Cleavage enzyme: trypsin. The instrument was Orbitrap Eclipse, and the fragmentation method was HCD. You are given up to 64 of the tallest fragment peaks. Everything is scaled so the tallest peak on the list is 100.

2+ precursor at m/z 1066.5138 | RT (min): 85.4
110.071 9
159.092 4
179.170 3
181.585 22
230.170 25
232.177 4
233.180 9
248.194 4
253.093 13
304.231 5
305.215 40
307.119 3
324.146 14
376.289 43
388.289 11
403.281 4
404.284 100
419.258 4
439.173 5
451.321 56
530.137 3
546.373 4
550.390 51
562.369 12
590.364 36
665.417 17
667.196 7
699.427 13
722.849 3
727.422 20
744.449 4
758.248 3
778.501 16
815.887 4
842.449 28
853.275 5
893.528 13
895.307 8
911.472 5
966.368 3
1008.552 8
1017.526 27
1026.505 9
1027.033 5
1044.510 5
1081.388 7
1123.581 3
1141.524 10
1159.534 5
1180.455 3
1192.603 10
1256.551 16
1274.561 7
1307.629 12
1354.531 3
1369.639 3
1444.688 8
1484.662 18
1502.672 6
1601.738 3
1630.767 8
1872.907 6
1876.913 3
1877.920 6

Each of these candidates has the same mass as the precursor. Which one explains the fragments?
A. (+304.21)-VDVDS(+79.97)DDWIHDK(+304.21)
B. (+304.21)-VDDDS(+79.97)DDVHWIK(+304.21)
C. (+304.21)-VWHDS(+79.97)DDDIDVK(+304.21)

(+304.21)-VWHDS(+79.97)DDDIDVK(+304.21), option C.

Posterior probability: 99%
Matched peaks:
404.284,b1
451.321,y1
550.390,y2
376.289,a1
305.215,tag ion
590.364,b2
842.449,b4
1017.526,p-H3PO4^2
727.422,b3
1484.662,b10-H3PO4
665.417,y3
1256.551,b8-H3PO4
778.501,y4
324.146,internal WH
893.528,y5
253.093,internal HD
699.427,a3
1307.629,y9-H3PO4
562.369,a2
1192.603,y8-H3PO4
1141.524,b7-H3PO4
110.071,Imm-H
1026.505,b6-H3PO4
1630.767,y11-H3PO4
1444.688,y10-H3PO4
1008.552,y6
911.472,b5-H3PO4
439.173,internal WHD
815.887,y11-H3PO4^2
159.092,Imm-W
1369.639,b9-H3PO4
1123.581,y7
1354.531,b8
722.849,y10-H3PO4^2